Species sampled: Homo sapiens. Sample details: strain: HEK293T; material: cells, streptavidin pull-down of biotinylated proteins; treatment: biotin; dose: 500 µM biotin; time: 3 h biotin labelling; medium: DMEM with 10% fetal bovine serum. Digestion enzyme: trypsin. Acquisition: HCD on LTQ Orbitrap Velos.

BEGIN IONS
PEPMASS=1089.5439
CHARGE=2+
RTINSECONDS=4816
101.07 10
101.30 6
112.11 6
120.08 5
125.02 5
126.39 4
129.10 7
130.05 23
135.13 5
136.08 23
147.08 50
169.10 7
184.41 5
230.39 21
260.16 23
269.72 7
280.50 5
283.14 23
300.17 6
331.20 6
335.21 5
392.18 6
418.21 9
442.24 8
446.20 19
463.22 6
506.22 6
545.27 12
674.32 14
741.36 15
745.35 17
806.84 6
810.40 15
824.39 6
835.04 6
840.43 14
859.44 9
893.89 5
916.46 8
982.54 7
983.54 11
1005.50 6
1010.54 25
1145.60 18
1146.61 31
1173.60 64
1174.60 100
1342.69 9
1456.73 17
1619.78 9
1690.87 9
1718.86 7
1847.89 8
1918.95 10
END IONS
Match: GRLDNGQVGLYPAN(deam)YVEAIQ - favoured
Fragment annotation: 1173.60 [b11], 147.08 [y1], 1010.54 [b10], 130.05 [y1-NH3], 136.08 [Y immonium], 260.16 [y2], 1145.60 [a11], 1456.73 [b14], 810.40 [b15²⁺], 741.36 [b7], 840.43 [b8], 101.07 [Q immonium], 1918.95 [b18], 1619.78 [b15], 1847.89 [b17], 442.24 [b4], 1718.86 [b16], 169.10 [int PA], 1005.50 [y9], 463.22 [int YVEA], 331.20 [y3]